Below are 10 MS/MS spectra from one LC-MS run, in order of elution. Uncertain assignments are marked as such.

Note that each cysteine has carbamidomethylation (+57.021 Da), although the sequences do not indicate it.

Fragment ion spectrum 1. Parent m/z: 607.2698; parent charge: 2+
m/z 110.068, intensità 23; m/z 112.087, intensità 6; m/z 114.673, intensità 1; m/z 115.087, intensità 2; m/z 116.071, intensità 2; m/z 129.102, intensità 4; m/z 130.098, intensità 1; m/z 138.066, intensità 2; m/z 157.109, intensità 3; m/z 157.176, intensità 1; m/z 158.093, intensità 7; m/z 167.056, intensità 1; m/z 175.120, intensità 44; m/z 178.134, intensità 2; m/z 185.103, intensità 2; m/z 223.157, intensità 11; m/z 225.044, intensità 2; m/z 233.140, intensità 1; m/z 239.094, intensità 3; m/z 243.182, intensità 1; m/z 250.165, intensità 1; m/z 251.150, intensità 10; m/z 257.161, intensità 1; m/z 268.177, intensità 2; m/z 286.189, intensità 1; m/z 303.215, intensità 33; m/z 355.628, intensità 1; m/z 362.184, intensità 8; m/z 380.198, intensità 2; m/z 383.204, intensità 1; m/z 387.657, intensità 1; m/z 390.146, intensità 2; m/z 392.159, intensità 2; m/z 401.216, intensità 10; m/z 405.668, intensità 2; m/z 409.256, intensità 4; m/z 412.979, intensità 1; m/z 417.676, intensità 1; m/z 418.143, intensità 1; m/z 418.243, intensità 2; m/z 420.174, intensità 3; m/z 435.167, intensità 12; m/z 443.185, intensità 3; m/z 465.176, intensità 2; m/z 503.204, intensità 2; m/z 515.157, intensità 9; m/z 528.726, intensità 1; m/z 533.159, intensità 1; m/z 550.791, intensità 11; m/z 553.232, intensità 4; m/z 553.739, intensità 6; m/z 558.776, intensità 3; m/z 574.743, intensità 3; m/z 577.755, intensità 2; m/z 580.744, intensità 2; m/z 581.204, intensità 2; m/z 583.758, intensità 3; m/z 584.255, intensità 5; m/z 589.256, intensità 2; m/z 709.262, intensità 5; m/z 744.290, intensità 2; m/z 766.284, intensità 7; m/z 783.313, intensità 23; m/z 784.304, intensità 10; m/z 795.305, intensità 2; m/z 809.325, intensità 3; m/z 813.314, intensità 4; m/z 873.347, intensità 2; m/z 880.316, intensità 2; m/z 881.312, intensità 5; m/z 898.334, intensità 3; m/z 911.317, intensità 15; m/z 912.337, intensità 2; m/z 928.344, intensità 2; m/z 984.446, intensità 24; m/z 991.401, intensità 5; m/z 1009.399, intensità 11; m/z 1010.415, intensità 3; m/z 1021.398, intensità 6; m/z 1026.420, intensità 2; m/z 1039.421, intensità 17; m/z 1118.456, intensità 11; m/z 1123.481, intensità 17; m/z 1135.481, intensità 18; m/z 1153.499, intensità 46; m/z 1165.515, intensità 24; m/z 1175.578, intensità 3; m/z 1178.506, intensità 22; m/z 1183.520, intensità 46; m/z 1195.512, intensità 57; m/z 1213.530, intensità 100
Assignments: immonium R-NH3 112.087; y1-H2O 157.109; y1-NH3 158.093; y1 175.120; a2 223.157; b2-H2O 233.140; b2 251.150; y2-NH3 286.189; y2 303.215; a3 390.146; y3-NH3 401.216; b3 418.143; y3 418.243; b4 581.204; b5 709.262; b7 911.317; b8-H2O 1021.398; b8 1039.421; precursor 1213.530
Interpretation: HLEYQSDKR with a calcium ion in place of two protons (+37.947 Da) (unlocalised)
Match confidence: high
Close rivals: none in contention

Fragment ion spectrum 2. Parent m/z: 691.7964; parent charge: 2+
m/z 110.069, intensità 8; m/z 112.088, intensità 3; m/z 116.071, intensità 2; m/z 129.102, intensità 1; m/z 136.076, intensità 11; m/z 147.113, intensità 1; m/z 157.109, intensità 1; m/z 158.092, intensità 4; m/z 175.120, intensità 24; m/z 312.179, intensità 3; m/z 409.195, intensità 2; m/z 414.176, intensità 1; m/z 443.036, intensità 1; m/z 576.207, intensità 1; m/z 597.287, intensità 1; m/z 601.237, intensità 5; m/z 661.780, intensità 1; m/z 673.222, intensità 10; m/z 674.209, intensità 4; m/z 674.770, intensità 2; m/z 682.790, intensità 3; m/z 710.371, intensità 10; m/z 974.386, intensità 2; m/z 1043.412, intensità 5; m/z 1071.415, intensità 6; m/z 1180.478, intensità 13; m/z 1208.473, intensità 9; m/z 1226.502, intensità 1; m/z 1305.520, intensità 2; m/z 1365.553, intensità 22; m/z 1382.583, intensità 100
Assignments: immonium R-NH3 112.088; immonium Y 136.076; y1-H2O 157.109; y1-NH3 158.092; y1 175.120; y2 312.179; y3-NH3 409.195; y5 597.287; b6 673.222; precursor-H2O^2+ 682.790; y6 710.371; b10 1071.415; a11 1180.478; b11 1208.473; precursor 1382.583
Interpretation: YGNNSDLGNNHR with a sodium ion in place of a proton (+21.982 Da) (unlocalised)
Match confidence: low
Close rivals: none in contention

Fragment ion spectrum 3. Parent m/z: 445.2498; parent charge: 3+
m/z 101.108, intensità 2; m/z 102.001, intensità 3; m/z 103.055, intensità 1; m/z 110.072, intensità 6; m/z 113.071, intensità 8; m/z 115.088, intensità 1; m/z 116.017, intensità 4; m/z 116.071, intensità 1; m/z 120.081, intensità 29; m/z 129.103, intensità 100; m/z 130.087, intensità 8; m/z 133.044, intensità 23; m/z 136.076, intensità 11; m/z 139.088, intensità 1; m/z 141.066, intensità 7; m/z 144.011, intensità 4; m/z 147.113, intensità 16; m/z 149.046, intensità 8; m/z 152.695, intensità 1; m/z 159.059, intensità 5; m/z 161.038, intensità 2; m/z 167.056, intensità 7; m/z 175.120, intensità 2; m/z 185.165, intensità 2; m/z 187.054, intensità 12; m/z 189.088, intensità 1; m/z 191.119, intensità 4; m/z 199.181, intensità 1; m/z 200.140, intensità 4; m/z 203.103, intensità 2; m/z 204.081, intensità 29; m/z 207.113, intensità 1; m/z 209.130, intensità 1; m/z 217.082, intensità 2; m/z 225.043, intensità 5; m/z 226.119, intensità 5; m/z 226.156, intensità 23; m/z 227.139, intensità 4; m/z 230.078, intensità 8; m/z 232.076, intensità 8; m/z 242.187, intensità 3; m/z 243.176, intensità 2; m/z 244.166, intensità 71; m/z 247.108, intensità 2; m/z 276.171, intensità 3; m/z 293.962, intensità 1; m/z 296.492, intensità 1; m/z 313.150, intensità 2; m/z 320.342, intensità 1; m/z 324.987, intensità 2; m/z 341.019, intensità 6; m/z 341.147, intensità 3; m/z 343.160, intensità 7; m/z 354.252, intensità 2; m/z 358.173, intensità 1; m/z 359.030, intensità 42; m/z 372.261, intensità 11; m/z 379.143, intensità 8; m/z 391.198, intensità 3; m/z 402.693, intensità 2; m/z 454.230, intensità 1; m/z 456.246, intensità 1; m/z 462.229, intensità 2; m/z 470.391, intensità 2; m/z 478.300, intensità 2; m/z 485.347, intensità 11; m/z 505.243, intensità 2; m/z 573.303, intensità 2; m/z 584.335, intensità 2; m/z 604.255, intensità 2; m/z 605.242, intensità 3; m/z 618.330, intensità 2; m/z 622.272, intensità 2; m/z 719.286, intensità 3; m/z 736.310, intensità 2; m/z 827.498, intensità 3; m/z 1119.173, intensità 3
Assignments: immonium K 101.108; immonium F 120.081; y1-H2O 129.103; y1-NH3 130.087; a1 133.044; y1 147.113; a2 204.081; y2-H2O 226.156; y2-NH3 227.139; internal DN 230.078; b2 232.076; internal LK 242.187; y4^2+ 243.176; y2 244.166; internal FK 276.171; internal DNI 343.160; y3-H2O 354.252; internal KDN 358.173; y3 372.261; b3 379.143; internal FKD 391.198; internal DNIL 456.246; y8^2+ 478.300; y4 485.347; internal FKDN 505.243; b5-H2O 604.255; b5-NH3 605.242; b5 622.272; b6-NH3 719.286; b6 736.310; y7 827.498
Interpretation: CAFKDNILKPK
Match confidence: moderate
Close rivals: none in contention

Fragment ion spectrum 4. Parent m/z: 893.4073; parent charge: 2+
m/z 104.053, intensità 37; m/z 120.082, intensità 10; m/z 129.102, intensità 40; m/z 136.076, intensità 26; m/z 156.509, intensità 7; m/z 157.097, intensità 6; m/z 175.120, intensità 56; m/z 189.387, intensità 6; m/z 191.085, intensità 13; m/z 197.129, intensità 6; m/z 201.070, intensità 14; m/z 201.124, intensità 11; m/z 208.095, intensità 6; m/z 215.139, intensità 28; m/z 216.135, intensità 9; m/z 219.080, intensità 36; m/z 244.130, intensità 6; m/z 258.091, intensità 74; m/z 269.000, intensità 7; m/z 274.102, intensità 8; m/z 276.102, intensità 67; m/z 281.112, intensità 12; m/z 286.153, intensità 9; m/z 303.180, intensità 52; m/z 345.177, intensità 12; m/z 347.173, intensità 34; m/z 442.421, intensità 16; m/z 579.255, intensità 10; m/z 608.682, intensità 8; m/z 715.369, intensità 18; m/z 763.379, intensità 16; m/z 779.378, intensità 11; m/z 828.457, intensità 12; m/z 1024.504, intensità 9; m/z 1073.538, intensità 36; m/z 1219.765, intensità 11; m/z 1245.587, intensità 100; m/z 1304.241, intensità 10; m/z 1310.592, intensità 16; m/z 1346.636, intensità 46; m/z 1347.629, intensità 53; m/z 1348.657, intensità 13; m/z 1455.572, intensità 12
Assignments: immonium M 104.053; y1 175.120; a2 191.085; b2-H2O 201.070; b2 219.080; internal SGV 244.130; b3-H2O 258.091; b3 276.102; y2-NH3 286.153; y2 303.180; internal SGVT 345.177; y6 763.379; y9-CH4SO 1073.538; y11-CH4SO 1245.587; y12-CH4SO 1346.636; y12-CH4SO 13C 1347.629
Interpretation: MSGVTGDNM(+15.99)LSLMEQR picked at isotope +1
Match confidence: moderate
Close rivals: none in contention

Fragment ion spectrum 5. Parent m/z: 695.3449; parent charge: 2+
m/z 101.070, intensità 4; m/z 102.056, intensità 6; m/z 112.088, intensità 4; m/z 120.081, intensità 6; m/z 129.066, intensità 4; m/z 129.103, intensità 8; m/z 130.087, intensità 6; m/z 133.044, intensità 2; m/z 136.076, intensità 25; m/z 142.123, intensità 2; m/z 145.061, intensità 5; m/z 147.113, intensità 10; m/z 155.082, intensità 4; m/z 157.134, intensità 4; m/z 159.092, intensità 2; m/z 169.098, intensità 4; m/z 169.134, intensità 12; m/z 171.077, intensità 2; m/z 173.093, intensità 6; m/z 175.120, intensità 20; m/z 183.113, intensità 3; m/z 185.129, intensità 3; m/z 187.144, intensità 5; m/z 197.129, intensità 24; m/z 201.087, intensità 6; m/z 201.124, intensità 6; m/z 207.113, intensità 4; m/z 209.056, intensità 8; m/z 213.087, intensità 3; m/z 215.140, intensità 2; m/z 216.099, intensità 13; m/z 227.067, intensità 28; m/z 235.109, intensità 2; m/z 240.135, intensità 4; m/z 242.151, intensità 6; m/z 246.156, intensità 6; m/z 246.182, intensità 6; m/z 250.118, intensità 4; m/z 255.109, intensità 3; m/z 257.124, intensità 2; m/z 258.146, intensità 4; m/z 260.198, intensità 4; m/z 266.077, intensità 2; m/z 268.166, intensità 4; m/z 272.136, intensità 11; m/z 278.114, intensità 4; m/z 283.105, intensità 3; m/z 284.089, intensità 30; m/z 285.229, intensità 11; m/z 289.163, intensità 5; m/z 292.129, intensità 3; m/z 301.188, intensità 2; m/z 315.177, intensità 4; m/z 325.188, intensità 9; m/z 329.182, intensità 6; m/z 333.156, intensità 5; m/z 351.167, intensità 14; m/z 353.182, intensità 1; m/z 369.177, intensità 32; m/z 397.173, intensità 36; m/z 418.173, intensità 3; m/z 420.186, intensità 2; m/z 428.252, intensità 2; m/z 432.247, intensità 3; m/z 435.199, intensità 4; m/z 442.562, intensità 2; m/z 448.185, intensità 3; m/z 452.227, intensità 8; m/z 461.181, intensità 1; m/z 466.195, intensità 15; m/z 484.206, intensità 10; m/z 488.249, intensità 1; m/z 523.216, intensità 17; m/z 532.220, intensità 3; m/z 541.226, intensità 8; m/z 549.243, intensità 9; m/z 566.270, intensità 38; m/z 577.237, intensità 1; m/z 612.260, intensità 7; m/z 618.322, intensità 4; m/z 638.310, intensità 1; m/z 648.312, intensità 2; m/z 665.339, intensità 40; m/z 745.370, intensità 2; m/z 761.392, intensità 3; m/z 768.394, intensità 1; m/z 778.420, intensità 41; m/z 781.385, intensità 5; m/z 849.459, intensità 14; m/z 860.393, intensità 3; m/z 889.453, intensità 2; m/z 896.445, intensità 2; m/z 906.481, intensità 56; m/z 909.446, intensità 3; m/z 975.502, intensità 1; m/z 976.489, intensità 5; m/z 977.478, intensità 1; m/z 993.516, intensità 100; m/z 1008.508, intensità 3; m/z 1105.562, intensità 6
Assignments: internal GA-CO 101.070; a1 102.056; immonium R-NH3 112.088; internal GA 129.066; immonium Y 136.076; internal SG 145.061; internal AL-CO 157.134; y1 175.120; internal IS-H2O 183.113; internal AL 185.129; internal IS 201.124; b2-H2O 209.056; internal SGA 216.099; b2 227.067; internal GIS-H2O 240.135; internal GAL 242.151; internal NY-CO 250.118; internal GIS 258.146; b3-H2O 266.077; y2-NH3 272.136; internal NY 278.114; b3 284.089; y2 289.163; internal ISGA 329.182; a4 369.177; b4 397.173; y3-NH3 435.199; y3 452.227; b5-H2O 466.195; b5 484.206; b6-H2O 523.216; b6 541.226; y4-NH3 549.243; y4 566.270; b7 612.260; y5-NH3 648.312; y5 665.339; y6-NH3 761.392; y6 778.420; y7 849.459; y8-NH3 889.453; y8 906.481; y9-H2O 975.502; y9-NH3 976.489; y9 993.516
Interpretation: EN(-17.03)GISGALVNYNR
Match confidence: moderate
Close rivals: none in contention

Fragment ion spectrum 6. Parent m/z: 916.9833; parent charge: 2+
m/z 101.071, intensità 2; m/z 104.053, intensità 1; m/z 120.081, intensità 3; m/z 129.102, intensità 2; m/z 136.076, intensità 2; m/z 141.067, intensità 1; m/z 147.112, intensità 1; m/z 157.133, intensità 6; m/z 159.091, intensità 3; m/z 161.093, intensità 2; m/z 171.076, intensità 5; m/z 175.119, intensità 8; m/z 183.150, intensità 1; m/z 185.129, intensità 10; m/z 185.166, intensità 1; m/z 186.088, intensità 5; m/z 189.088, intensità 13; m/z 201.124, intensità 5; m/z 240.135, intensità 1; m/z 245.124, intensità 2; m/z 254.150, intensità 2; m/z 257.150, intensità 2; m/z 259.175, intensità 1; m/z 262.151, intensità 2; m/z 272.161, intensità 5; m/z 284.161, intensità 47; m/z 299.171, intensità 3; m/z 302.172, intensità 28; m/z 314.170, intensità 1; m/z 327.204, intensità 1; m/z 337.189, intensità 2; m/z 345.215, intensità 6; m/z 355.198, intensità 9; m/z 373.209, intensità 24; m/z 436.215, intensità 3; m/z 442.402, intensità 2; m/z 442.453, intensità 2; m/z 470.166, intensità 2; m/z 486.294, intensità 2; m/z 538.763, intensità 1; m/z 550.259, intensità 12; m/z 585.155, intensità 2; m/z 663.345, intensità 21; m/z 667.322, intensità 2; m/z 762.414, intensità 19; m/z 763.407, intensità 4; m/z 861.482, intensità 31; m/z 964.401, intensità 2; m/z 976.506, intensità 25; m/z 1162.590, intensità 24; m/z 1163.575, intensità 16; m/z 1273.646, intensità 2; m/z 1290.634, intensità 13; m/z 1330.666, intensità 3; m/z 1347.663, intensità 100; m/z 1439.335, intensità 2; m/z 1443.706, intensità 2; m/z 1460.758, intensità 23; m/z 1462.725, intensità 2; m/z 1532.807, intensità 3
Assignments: immonium Q 101.071; internal LA-CO 157.133; immonium W 159.091; a2 161.093; b2-H2O 171.076; y1 175.119; internal LA 185.129; internal GQ 186.088; b2 189.088; internal SL 201.124; y2-NH3 245.124; internal SLA-H2O 254.150; y2 262.151; internal SLA 272.161; b3-H2O 284.161; internal IGQ 299.171; b3 302.172; internal DVV 314.170; internal VLN 327.204; a4 345.215; b4-H2O 355.198; b4 373.209; y4 436.215; b5 486.294; y5 550.259; y6 663.345; y7 762.414; y8 861.482; y9 976.506; y10 1162.590; y12 1347.663; y13 1460.758
Interpretation: TSLAIGQWDVVLNSSSR
Match confidence: moderate
Close rivals: none in contention

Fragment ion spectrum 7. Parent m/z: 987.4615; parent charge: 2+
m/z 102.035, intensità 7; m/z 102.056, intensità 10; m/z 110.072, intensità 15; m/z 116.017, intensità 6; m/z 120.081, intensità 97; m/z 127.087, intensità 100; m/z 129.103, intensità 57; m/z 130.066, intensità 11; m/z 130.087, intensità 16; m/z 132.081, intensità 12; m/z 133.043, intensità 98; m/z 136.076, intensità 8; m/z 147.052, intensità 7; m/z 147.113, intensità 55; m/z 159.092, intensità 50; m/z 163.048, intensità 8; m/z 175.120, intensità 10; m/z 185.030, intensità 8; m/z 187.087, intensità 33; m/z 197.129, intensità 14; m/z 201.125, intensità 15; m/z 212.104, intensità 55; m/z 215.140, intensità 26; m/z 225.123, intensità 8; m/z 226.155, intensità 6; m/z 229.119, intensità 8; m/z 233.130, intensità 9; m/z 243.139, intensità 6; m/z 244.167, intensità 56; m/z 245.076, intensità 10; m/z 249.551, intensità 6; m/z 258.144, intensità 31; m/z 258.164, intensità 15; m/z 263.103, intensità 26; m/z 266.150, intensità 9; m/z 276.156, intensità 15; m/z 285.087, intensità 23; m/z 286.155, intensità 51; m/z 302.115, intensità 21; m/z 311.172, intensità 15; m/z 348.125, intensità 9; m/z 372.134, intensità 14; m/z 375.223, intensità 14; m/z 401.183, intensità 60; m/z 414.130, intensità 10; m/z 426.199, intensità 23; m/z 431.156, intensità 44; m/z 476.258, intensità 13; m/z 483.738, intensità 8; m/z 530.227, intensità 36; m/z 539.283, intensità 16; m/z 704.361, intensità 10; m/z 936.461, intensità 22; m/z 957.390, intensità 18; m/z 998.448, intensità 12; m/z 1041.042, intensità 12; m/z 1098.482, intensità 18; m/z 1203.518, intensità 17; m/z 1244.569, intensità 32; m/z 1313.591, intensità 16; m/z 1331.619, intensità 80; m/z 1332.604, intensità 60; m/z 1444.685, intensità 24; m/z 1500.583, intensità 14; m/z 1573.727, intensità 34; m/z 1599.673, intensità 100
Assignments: immonium E 102.056; immonium F 120.081; y1-H2O 129.103; y1-NH3 130.087; y1 147.113; immonium W 159.092; internal IS 201.125; internal VE 229.119; internal DE 245.076; y2-H2O 258.144; a2 258.164; y2 276.156; b2 286.155; internal WD 302.115; y3 375.223; b3 401.183; internal WDE 431.156; b4 530.227; y9 998.448; y11 1244.569; y12-H2O 1313.591; y12 1331.619; y13 1444.685; y14 1573.727; b14 1599.673
Interpretation: VWDEISFVNAAETDVEK plus a sodium ion in place of a proton (+21.982 Da), site not determined
Match confidence: high
Close rivals: none in contention

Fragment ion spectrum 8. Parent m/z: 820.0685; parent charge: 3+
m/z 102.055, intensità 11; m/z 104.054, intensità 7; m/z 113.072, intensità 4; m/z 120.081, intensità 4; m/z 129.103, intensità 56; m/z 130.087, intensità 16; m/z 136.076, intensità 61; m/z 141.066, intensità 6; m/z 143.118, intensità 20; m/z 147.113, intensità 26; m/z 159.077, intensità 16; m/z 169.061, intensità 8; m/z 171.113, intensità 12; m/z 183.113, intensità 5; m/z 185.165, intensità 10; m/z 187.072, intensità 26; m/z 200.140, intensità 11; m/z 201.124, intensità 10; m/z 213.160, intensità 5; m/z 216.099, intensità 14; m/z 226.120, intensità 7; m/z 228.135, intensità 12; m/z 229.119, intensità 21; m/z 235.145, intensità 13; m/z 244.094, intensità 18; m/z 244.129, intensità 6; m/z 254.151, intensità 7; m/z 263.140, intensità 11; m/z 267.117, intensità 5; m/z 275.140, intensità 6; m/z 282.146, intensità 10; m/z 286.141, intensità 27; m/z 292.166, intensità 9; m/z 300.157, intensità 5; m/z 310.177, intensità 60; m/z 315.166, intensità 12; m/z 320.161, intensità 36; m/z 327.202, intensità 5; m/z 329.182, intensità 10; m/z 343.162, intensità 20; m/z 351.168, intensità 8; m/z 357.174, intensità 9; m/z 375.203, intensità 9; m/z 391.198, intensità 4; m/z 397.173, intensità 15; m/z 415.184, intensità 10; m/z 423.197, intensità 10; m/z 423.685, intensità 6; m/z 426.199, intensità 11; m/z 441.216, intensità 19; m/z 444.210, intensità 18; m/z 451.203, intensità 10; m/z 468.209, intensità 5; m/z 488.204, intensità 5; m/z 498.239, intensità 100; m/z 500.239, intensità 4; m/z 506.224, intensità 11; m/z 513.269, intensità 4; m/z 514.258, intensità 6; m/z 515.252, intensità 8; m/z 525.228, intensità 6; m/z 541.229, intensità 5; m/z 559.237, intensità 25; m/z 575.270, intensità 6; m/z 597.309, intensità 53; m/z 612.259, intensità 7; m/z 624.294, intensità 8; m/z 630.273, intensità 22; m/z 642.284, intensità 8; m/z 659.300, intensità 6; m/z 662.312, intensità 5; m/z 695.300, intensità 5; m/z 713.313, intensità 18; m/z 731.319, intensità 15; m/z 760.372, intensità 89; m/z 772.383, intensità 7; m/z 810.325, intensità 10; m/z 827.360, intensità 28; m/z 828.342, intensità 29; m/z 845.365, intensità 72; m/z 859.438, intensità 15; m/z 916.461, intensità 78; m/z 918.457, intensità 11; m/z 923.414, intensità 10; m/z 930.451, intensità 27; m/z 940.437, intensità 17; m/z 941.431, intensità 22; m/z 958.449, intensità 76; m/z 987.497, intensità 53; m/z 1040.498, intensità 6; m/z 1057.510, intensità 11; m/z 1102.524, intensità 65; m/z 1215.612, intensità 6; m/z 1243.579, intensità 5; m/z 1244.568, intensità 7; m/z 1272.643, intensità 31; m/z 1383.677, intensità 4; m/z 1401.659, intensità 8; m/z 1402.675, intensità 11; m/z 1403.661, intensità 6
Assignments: nothing assigned
Interpretation: unassigned

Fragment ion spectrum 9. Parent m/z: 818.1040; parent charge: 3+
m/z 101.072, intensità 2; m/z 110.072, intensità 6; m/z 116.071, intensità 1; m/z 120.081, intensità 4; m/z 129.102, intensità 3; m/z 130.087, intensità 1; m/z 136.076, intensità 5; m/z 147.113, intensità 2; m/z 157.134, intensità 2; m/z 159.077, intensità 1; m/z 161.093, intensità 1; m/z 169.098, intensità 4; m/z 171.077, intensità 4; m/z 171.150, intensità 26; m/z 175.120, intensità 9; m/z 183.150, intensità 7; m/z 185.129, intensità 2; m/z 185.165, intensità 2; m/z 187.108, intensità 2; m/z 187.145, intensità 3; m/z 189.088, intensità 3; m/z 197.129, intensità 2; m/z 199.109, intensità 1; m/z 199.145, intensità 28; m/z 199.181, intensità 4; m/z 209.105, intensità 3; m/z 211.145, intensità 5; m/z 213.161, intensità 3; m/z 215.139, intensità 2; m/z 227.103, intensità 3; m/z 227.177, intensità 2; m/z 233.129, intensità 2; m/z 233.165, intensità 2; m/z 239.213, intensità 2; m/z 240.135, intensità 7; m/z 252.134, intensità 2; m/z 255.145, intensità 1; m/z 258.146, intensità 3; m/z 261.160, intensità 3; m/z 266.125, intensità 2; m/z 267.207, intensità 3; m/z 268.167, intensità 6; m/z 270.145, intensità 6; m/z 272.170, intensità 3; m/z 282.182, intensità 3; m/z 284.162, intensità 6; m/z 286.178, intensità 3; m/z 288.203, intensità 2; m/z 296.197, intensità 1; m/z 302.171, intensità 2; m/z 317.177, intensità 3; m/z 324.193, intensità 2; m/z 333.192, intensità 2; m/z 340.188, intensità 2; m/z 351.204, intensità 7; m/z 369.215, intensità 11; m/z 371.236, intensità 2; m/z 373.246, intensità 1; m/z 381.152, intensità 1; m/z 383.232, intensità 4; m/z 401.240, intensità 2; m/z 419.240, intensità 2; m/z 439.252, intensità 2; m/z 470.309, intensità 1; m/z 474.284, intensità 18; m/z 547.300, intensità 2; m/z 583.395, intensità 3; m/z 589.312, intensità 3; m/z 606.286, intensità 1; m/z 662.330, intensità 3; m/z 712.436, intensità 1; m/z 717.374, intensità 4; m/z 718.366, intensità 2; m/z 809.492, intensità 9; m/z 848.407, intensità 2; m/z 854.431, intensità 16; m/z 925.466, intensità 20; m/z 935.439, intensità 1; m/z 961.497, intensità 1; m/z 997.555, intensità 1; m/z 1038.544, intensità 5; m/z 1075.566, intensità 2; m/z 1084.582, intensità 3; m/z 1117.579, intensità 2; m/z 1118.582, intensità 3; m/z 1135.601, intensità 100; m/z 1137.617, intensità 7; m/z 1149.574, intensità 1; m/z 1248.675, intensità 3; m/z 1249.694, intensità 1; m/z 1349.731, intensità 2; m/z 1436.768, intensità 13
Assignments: immonium Q 101.072; immonium F 120.081; immonium Y 136.076; y1 175.120; a2 199.181; b2 227.177; y2-NH3 255.145; y2 272.170; y3 371.236; y4 470.309; y5 583.395; y6 712.436; y7 809.492; y9 997.555; y10 1084.582; y11-H2O 1137.617
Interpretation: IIFSQYQVGPYASGMPEIVVPR picked at isotope +1
Match confidence: high
Close rivals: none in contention

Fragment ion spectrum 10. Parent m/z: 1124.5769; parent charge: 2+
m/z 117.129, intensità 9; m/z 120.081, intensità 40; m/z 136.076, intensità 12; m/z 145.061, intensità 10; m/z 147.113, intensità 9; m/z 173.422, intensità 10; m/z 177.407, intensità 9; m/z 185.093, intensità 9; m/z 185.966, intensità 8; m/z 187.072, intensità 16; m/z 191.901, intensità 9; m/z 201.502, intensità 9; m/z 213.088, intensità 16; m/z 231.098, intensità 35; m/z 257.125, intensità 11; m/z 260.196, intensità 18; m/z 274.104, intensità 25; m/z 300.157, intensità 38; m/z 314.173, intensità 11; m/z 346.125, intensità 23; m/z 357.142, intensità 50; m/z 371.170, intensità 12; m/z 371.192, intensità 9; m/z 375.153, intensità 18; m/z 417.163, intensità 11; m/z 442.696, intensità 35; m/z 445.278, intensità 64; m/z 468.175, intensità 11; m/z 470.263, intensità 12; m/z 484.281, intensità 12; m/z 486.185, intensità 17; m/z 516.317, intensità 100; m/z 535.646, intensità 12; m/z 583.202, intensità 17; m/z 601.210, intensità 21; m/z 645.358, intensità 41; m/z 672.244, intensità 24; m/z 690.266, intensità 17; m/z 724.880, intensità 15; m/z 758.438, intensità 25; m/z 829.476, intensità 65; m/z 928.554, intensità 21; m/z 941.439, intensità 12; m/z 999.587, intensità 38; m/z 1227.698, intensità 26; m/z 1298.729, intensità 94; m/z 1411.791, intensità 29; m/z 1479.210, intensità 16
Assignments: immonium F 120.081; b2 145.061; y1 147.113; internal GE 187.072; internal ET-H2O 213.088; internal ET 231.098; internal AGQ 257.125; y2 260.196; b3 274.104; internal IAD 300.157; internal AVE(+14.02) 314.173; internal TED 346.125; b4-H2O 357.142; internal ADLA 371.192; b4 375.153; internal GETE 417.163; y4 445.278; b5-H2O 486.185; y5 516.317; b6-H2O 601.210; b7-H2O 672.244; b7 690.266; y7 758.438; y8 829.476; y9 928.554; y10 999.587; y12 1227.698; y13 1298.729; y14 1411.791
Interpretation: SGETEDAFIADLAVAVE(+14.02)AGQIK
Match confidence: very low
Close rivals: none in contention

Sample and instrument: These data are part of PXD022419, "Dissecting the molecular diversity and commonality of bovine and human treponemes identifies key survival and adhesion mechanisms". The sample: organism: Treponema sp. T19; material: cell pellet. The proteins had been digested by trypsin. Run on Q Exactive.